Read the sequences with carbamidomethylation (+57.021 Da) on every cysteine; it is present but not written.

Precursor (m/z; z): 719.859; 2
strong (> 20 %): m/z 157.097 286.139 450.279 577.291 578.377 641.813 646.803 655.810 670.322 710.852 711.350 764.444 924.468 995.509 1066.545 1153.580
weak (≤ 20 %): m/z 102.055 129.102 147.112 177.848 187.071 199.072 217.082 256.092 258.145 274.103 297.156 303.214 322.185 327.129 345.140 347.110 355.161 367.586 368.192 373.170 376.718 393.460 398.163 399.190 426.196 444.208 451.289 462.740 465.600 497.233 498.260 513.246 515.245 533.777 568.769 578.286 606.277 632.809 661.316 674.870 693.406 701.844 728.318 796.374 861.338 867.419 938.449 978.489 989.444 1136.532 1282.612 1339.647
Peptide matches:
1) VGESAACADKFRK	99%
Share of listed intensity explained: 81%
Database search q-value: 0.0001
Marked peaks: y1 147.112 | y2 303.214 | y3 450.279 | y4 578.377 | y5 693.406 | y6 764.444 | y7 924.468 | y7++ 462.740 | y8 995.509 | y8++ 498.260 | y9 1066.545 | y9++ 533.777 | y10 1153.580 | y10++ 577.291 | y11 1282.612 | y11++ 641.813 | y12 1339.647 | y12++ 670.322 | b2 157.097 | b3 286.139 | b4 373.170 | b5 444.208 | b6 515.245 | b9 861.338 | b10 989.444 | b12++ 646.803 | y8-NH3 978.489 | y10-NH3 1136.532 | y10-NH3++ 568.769 | y11-H2O++ 632.809 | y12-H2O++ 661.316 | b4-H2O 355.161 | b5-H2O 426.196 | b6-H2O 497.233 | a2 129.102 | a3 258.145 | p-H2O++ 710.852 | p-NH3++ 711.350 | int GE 187.071 | int ES-H2O 199.072 | int ES 217.082 | int GES-H2O 256.092 | int GES 274.103 | int GESA 345.140 | immonium E 102.055

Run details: The peptides come from proteins digested with trypsin.